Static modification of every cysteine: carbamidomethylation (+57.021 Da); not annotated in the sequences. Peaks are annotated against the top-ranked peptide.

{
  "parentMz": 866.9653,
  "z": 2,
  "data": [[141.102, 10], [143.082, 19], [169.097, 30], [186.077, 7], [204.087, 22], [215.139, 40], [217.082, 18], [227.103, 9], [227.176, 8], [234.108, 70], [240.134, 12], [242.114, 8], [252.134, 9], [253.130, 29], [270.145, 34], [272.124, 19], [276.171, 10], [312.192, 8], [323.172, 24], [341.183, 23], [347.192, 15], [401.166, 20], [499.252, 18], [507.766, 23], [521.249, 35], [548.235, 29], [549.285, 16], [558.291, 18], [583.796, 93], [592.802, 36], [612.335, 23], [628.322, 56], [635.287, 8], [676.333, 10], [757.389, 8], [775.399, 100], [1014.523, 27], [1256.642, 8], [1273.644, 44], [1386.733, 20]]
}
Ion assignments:
234.108,y2 +TN
347.192,y3 +I
143.082,b2 +AA
272.124,b3 +E
401.166,b4 +E
548.235,b5 +F
676.333,b6 +K
775.399,b7 +V
1014.523,b10 +PAA
507.766,b10++
558.291,b11++ +T
1273.644,b13 +SA
1386.733,b14 +I
217.082,y2-NH3
757.389,b7-H2O
499.252,b10-NH3++
549.285,b11-H2O++
592.802,b12-H2O++
628.322,b13-H2O++
141.102,internal PA-CO
169.097,internal PA
215.139,internal IT
227.176,internal II
240.134,internal PAA
276.171,internal FK
341.183,internal PAAT
Shortlist:
- AAEEFKVPAATSAIITN (0.90)
PTMs: none
Theoretical neutral mass: 1731.9043 Da
Error: +6.8 ppm
Matched intensity: 69%
Residues whose order the peaks leave open: P8-A10, S12-A13, T16-N17

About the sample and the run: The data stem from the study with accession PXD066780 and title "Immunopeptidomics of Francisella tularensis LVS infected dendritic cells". The peptides were measured without protease digestion. The instrument in this experiment was Q Exactive.